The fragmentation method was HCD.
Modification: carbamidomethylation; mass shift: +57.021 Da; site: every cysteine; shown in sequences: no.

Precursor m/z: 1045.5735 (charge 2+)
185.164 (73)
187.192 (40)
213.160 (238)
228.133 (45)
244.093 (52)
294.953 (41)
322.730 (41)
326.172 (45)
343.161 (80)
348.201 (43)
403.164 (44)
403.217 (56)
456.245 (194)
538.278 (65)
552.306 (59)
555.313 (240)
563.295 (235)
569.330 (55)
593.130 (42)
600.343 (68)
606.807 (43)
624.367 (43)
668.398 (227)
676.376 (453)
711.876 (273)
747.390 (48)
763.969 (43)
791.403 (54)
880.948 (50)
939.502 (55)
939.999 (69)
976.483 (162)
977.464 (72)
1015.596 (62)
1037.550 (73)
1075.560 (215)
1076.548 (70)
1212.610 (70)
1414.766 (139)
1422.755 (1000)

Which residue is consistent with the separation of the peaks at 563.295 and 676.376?
The spacing comes out at 113.081. That corresponds to leucine or isoleucine (L/I), residue mass 113.084.

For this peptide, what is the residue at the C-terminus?
It is arginine (R).

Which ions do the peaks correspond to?
- y13, 1422.755
- y6, 676.376
- y13^2, 711.876
- b5, 555.313
- b2, 213.160
- y5, 563.295
- b6, 668.398
- y10, 1075.560
- int(IVEN), 456.245
- y9, 976.483
- b13, 1414.766
- int(VEN), 343.161
- a2, 185.164
- y11, 1212.610
- y17^2 iso1, 939.999
- y10^2, 538.278
- b9, 1015.596
- y17^2, 939.502
- y7, 791.403
- int(EN), 244.093
- y16-H2O^2, 880.948
- int(DLP), 326.172
- int(NI), 228.133
- int(PLH), 348.201
- y11^2, 606.807

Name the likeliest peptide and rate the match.
VIVENIPLHVNADLPSFGR
Match confidence: 0.99
Also possible: none in contention

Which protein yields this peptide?
Trafficking protein particle complex subunit 11 (TRAPPC11, Q7Z392), residues 1007 to 1025.

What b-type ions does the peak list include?
b2, b5, b6, b9 and b13.